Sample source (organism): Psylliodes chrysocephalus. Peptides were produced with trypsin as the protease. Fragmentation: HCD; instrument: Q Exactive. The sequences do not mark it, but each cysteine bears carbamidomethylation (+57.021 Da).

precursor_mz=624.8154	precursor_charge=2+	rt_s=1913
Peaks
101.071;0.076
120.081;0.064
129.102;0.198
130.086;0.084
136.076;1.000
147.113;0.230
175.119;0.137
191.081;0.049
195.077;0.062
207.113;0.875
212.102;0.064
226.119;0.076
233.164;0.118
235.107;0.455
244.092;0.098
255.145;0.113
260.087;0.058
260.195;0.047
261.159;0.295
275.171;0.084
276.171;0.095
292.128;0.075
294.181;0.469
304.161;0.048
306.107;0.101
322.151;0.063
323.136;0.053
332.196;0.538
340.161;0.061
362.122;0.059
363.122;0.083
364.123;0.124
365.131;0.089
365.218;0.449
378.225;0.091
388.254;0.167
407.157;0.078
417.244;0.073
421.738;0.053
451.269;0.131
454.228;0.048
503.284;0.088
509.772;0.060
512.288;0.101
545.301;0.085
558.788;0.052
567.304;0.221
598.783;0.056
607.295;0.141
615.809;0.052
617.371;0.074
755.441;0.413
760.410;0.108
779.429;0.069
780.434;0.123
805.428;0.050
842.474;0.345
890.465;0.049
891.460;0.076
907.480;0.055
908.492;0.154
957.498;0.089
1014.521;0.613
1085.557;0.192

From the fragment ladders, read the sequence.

The precursor ion at m/z 624.8154 carries charge 2+, so its neutral mass is 1247.616 Da.

y ladder from the C-terminus, baseline water + proton = 19.018:
y1 175.119: +156.101 = R
y2 304.161: +129.042 = E
y3 417.244: +113.083 = L/I
y4 545.301: +128.057 = Q
y6 755.441: +210.140 = possibly L/I + P (order not shown)
y7 842.474: +87.033 = S
y8 957.498: +115.024 = D
y9 1014.521: +57.023 = G
y10 1085.557: +71.036 = A
Gap from the last y ion to MH+: 163.07 = Y

b ions: N-terminus first, starting mass one proton (1.007):
b2 235.107: +234.100 = possibly A + Y, or F + S, or H + P (order not shown)
b3 292.128: +57.021 = G
b4 407.157: +115.029 = D

These steps get as far as YAGDS{210.140}QLER, leaving the gaps open. Read L as L or I.

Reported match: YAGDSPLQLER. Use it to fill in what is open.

PL accounts for the 210.140 gap (calc. 210.137).
Its calculated mass is 1247.615 Da, and the precursor gives 1247.616.

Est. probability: 0.99
Fragment annotation: Y immonium 136.08; a2 207.11; y9 1014.52; b2 235.11; y6 755.44; y7 842.47; y10 1085.56; y1 175.12; internal AGD 244.09; y6++ 378.23; y8 957.50; y4 545.30; b4 407.16; Q immonium 101.07; b3 292.13; y3 417.24; internal GDS 260.09; y7++ 421.74; precursor-H2O++ 615.81; y2 304.16